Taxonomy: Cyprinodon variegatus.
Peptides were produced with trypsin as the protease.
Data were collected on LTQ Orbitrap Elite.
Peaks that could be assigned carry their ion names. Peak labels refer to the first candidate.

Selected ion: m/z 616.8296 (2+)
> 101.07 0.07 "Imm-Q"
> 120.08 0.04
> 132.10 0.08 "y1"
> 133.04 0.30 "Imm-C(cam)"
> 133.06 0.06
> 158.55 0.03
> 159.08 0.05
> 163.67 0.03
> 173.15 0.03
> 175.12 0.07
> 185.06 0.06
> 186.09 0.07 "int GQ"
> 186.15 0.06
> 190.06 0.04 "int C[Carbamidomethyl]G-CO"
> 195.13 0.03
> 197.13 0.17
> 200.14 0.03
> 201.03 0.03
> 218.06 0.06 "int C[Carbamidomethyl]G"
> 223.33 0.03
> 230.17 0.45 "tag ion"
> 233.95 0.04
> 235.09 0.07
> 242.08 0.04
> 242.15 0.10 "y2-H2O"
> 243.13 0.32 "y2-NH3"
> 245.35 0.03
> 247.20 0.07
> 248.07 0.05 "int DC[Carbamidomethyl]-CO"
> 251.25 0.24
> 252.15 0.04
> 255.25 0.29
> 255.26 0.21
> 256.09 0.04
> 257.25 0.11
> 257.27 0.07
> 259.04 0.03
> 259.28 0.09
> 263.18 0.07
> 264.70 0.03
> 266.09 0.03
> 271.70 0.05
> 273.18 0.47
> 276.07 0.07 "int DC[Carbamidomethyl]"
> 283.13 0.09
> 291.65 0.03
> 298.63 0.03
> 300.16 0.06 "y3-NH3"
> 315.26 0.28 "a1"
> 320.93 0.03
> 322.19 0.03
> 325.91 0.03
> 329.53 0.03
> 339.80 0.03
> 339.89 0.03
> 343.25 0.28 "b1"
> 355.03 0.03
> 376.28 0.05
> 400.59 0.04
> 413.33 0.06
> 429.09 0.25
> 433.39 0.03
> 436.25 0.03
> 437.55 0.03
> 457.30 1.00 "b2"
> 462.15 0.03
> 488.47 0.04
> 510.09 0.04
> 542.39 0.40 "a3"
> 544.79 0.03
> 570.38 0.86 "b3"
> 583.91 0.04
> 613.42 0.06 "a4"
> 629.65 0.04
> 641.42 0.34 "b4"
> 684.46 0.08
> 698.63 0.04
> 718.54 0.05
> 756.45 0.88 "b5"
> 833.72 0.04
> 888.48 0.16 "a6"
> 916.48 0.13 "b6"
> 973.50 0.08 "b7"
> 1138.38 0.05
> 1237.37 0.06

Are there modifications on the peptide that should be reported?
Yes, the peptide carries a TMT 6/10/11-plex tag on the N-terminus and carbamidomethylation on C6.

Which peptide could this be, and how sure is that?
[TMT6plex]-INIADC[Carbamidomethyl]GQL [99%]

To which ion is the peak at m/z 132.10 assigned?
It is y1 at m/z 132.10: the last residue (L), charge 1+.

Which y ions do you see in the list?
y1.